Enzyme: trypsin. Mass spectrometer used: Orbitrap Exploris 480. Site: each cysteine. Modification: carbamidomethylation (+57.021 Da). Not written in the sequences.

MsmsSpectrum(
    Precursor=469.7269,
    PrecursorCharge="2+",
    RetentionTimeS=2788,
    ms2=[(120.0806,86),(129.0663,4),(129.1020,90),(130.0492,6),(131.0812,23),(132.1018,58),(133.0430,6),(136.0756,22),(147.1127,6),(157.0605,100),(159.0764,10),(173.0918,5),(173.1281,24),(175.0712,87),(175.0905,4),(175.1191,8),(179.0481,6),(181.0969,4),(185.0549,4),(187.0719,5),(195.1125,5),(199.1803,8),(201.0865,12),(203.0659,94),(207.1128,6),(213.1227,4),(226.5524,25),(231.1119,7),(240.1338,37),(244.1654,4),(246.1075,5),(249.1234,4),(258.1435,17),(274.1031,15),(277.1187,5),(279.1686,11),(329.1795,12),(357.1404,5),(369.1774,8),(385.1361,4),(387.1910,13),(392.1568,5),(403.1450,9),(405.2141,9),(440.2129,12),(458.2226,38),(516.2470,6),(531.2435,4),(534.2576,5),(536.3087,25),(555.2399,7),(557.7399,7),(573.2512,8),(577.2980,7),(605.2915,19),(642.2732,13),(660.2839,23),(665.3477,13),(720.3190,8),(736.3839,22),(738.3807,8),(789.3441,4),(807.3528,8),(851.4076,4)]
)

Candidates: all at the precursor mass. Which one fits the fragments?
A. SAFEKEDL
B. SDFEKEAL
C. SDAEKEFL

Which one? C, SDAEKEFL.

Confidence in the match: 99%
Matched peaks: immonium F (120.0806); y1 (132.1018); int. DA-CO (159.0764); int. AE-CO (173.0918); a2 (175.0712); b2-H2O (185.0549); int. DA (187.0719); int. AE (201.0865); b2 (203.0659); int. EK-H2O (240.1338); a3 (246.1075); int. EF-CO (249.1234); int. EK (258.1435); b3 (274.1031); int. EF (277.1187); y2 (279.1686); int. AEK (329.1795); b4-H2O (385.1361); b4 (403.1450); int. KEF (405.2141); int. AEKE (458.2226); b5 (531.2435); int. EKEF (534.2576); y4 (536.3087); b6-H2O (642.2732); b6 (660.2839); y5 (665.3477); y6 (736.3839); b7-H2O (789.3441); b7 (807.3528); y7 (851.4076)